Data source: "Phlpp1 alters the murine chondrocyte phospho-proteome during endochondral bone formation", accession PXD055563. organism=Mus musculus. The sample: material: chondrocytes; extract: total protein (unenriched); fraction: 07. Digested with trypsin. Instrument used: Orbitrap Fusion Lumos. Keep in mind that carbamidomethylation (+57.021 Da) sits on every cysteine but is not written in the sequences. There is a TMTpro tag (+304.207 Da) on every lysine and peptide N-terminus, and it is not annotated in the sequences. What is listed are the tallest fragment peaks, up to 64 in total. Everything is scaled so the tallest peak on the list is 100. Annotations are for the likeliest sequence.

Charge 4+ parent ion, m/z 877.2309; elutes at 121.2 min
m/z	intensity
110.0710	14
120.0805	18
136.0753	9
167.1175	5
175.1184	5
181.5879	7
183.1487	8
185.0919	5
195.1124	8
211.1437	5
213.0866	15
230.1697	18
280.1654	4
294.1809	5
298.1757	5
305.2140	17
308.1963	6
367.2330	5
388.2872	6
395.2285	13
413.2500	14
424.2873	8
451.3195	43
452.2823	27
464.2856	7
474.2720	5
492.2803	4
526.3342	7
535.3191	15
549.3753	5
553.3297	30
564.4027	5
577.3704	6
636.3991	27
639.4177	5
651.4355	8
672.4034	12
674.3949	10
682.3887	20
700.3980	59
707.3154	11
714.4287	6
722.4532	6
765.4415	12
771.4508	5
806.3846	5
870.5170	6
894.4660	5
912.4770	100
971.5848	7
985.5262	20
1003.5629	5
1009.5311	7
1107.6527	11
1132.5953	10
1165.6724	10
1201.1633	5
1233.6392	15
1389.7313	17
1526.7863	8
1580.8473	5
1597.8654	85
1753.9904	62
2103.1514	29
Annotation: imm(H) at 110.0710, imm(F) at 120.0805, imm(Y) at 136.0753, int(PP-CO) at 167.1175, int(PL-CO) at 183.1487, int(SP) at 185.0919, int(PP) at 195.1124, int(PL) at 211.1437, int(PD) at 213.0866, int(PLS-H2O) at 280.1654, int(PPV) at 294.1809, int(PLS) at 298.1757, cleaved tag at 305.2140, int(PPL) at 308.1963, int(PVLG) at 367.2330, int(PPLS) at 395.2285, a1+ at 424.2873, y1+ at 451.3195, b1+ at 452.2823, int(PPVLG) at 464.2856, int(PPPLS) at 492.2803, b2-H2O+ at 535.3191, b2+ at 553.3297, int(PPVLGL) at 577.3704, y3+ at 636.3991, a3+ at 672.4034, b3-H2O+ at 682.3887, b3+ at 700.3980, y4+ at 765.4415, b5-H2O+ at 894.4660, b5+ at 912.4770, y6+ at 985.5262, y16++ at 1003.5629, b6+ at 1009.5311, y7+ at 1132.5953, y8+ at 1233.6392, y10+ at 1389.7313, y11+ at 1526.7863, b12+ at 1597.8654, y17+ at 2103.1514
Best match: FTFPDPPPLSPPVLGLHGVTFGYEGQK
Est. probability: 99%
Molecular formula: C155[13C]14H251N33[15N]4O43
Theoretical neutral mass: 3504.8943 Da
Explained intensity: 76%
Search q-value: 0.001
Organism: Mus musculus
Precursor neutral mass: 3504.894 Da
Residues the ladder does not order: P4-D5, P7-S10, V13-L16, G18-V19, G22-Y23, G25-Q26